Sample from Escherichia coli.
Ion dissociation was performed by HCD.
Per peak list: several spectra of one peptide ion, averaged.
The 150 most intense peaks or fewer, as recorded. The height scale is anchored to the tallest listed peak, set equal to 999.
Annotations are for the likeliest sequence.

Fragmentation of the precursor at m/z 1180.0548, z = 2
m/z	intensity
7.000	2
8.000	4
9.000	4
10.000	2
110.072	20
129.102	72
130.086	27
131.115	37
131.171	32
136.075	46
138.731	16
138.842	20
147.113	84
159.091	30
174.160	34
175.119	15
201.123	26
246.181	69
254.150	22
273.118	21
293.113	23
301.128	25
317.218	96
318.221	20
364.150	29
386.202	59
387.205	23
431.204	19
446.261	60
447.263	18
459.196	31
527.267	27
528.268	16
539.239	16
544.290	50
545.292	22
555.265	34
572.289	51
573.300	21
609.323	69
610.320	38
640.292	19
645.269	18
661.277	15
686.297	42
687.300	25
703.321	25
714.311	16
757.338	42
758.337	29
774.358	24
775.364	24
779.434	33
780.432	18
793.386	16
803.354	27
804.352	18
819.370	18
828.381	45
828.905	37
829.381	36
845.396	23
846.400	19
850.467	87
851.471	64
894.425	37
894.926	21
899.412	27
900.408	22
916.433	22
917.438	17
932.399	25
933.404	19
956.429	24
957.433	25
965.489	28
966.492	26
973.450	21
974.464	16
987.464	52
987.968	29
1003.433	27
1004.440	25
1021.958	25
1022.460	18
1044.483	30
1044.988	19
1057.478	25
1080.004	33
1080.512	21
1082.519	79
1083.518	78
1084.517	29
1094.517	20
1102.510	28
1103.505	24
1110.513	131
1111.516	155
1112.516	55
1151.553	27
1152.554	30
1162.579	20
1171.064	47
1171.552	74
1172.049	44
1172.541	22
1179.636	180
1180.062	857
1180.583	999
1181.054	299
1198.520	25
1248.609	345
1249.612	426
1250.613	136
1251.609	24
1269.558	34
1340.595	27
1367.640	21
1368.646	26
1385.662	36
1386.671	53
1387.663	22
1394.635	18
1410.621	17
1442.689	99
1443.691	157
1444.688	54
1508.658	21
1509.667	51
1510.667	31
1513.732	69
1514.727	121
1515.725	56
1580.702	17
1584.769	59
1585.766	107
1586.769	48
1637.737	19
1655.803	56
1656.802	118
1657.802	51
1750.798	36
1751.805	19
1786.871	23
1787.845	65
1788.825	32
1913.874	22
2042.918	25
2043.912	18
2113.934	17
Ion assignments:
110.072,Imm-H
129.102,y1-H2O
130.086,y1-NH3
136.075,Imm-Y
147.113,y1
159.091,Imm-W
201.123,b2
246.181,y2
254.150,b3-H2O
293.113,internal-YE
317.218,y3
318.221,y3 13C
364.150,internal-YEA
446.261,y4
447.263,y4 13C
555.265,b5-H2O
609.323,y5
610.320,y5 13C
686.297,b6-H2O
687.300,b6-H2O 13C
757.338,b7-H2O
758.337,b7-H2O 13C
775.364,b7
779.434,y7
780.432,y7 13C
819.370,b17^2
828.381,y17^2
850.467,y8
851.471,y8 13C
899.412,b9-H2O
900.408,b9-H2O 13C
956.429,b10-H2O
957.433,b19^2
965.489,y9
966.492,y9 13C
1021.958,b20^2
1022.460,b20^2 13C
1044.483,y20^2
1044.988,y20^2 13C
1057.478,b21^2
1080.004,y21^2
1080.512,y21^2 13C
1083.518,a11
1084.517,a11 13C
1094.517,y10
1111.516,b11
1112.516,b11 13C
1151.553,y11
1152.554,y11 13C
1171.064,parent-H2O^2
1171.552,parent-H2O^2 13C
1172.049,parent-H2O^2 13C2
1172.541,parent-H2O^2 13C3
1180.062,parent^2
1180.583,parent^2 13C
1248.609,y12
1249.612,y12 13C
1250.613,y12 13C2
1251.609,y12 13C3
1367.640,y13-H2O
1368.646,y13-NH3
1385.662,y13
1386.671,y13 13C
1387.663,y13 13C2
1394.635,b14
1442.689,y14
1443.691,y14 13C
1444.688,y14 13C2
1509.667,b15
1510.667,b15 13C
1513.732,y15
1514.727,y15 13C
1515.725,y15 13C2
1580.702,b16
1584.769,y16
1585.766,y16 13C
1586.769,y16 13C2
1637.737,b17
1655.803,y17
1750.798,b18
1751.805,b18 13C
1786.871,y18
1913.874,b19
2042.918,b20
2043.912,b20 13C
2113.934,b21
Likeliest peptide: LSAN[Deamidated]WMAAAGHPGEDAGLYEAVK
Confidence in the match: 0.99
Close rivals: none in contention
Mods: deamidation on N4
Elemental formula: C104H155N27O34S
Monoisotopic mass: 2358.0950 Da
Matched intensity: 73%
Bond coverage: 20 of 22